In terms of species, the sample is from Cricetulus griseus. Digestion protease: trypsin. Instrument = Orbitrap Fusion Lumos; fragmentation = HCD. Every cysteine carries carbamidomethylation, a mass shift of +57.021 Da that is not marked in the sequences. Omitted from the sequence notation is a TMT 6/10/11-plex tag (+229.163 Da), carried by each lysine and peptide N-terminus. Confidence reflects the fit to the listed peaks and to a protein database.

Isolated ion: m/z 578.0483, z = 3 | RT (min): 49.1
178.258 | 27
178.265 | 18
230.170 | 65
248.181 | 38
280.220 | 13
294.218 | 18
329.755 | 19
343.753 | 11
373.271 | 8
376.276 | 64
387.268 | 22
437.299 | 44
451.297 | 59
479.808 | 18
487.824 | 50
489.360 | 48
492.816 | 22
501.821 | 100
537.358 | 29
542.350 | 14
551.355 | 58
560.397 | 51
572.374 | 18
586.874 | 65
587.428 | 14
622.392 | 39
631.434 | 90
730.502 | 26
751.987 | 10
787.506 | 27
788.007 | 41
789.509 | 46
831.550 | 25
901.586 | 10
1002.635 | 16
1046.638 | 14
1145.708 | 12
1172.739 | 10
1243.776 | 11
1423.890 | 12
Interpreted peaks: intact tag 230.17, b_1 2+ 294.22, b_2 2+ 343.75, y_1 376.28, b_3 2+ 387.27, b_4 2+ 451.30, y_2 489.36, b_5-H2O 2+ 492.82, b_5 2+ 501.82, b_6-H2O 2+ 542.35, b_6 2+ 551.36, y_3 560.40, p-NH3 3+ 572.37, b_7 2+ 586.87, b_1 587.43, b_8 2+ 622.39, y_4 631.43, y_5 730.50, y_6 831.55, b_4 901.59, b_5 1002.64, y_8 1046.64, y_9 1145.71, b_7 1172.74, b_8 1243.78
Proposed sequence: KVSQTVAALK
Conf.: 0.99
Runners-up: none
Mods: only the fixed ones; Elemental formula: C70[13C]12H145N16[15N]3O20; Calculated mass: 1731.1227 Da; Precursor error: +0.2 ppm; Bond coverage: 9 of 9; Precursor neutral mass: 1731.123 Da; Residues whose order the peaks leave open: none